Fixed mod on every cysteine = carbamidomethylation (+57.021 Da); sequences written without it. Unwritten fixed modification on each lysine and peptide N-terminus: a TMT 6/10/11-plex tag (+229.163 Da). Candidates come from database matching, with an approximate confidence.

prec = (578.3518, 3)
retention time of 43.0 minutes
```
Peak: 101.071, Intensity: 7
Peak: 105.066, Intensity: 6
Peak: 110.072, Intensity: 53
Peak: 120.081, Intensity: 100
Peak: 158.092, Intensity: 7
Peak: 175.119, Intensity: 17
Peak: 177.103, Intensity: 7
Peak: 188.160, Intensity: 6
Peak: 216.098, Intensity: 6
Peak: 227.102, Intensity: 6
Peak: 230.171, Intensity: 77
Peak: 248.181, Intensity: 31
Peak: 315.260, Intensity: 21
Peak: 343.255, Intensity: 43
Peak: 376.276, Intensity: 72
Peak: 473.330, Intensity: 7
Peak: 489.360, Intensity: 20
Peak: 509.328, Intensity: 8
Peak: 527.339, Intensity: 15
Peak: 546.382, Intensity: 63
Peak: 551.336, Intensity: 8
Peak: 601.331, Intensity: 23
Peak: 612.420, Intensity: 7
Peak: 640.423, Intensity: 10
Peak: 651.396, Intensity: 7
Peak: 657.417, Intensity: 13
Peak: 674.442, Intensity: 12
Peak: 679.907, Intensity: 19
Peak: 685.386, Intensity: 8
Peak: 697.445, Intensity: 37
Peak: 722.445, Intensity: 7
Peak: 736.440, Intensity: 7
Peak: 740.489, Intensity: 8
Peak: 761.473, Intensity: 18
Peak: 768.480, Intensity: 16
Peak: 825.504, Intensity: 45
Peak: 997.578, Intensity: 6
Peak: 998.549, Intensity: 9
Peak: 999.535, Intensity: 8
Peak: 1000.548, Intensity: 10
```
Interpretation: LPSLGAGFSQGLK (0.99)
PTMs: only the fixed ones; Calculated mass: 1732.0289 Da; Error: +2.7 ppm; Neutral mass: 1732.034 Da; Residues whose order the peaks leave open: P2-S3
Explained peaks:
```
Peak: 101.071, Intensity: 7 "Q immonium"
Peak: 105.066, Intensity: 6 "none"
Peak: 110.072, Intensity: 53 "none"
Peak: 120.081, Intensity: 100 "F immonium"
Peak: 158.092, Intensity: 7 "none"
Peak: 175.119, Intensity: 17 "none"
Peak: 177.103, Intensity: 7 "none"
Peak: 188.160, Intensity: 6 "none"
Peak: 216.098, Intensity: 6 "internal-SQ"
Peak: 227.102, Intensity: 6 "none"
Peak: 230.171, Intensity: 77 "tag ion"
Peak: 248.181, Intensity: 31 "none"
Peak: 315.260, Intensity: 21 "a1"
Peak: 343.255, Intensity: 43 "b1"
Peak: 376.276, Intensity: 72 "y1"
Peak: 473.330, Intensity: 7 "none"
Peak: 489.360, Intensity: 20 "y2"
Peak: 509.328, Intensity: 8 "b3-H2O"
Peak: 527.339, Intensity: 15 "b3"
Peak: 546.382, Intensity: 63 "y3"
Peak: 551.336, Intensity: 8 "none"
Peak: 601.331, Intensity: 23 "none"
Peak: 612.420, Intensity: 7 "none"
Peak: 640.423, Intensity: 10 "b4"
Peak: 651.396, Intensity: 7 "none"
Peak: 657.417, Intensity: 13 "y4-NH3"
Peak: 674.442, Intensity: 12 "y4"
Peak: 679.907, Intensity: 19 "none"
Peak: 685.386, Intensity: 8 "none"
Peak: 697.445, Intensity: 37 "b5"
Peak: 722.445, Intensity: 7 "none"
Peak: 736.440, Intensity: 7 "none"
Peak: 740.489, Intensity: 8 "a6"
Peak: 761.473, Intensity: 18 "y5"
Peak: 768.480, Intensity: 16 "b6"
Peak: 825.504, Intensity: 45 "b7"
Peak: 997.578, Intensity: 6 "none"
Peak: 998.549, Intensity: 9 "none"
Peak: 999.535, Intensity: 8 "none"
Peak: 1000.548, Intensity: 10 "none"
```

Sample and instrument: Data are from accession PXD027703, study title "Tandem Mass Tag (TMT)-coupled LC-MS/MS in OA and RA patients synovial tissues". The sample originates from Homo sapiens. Sample details: run type: fraction series; material: synovial tissue; mixed groups: rheumatoid arthritis pools and osteoarthritis pools; extract: high pH reversed-phase peptide fraction. Proteolysis: trypsin. Fragmentation was carried out by HCD, with Q Exactive as the instrument.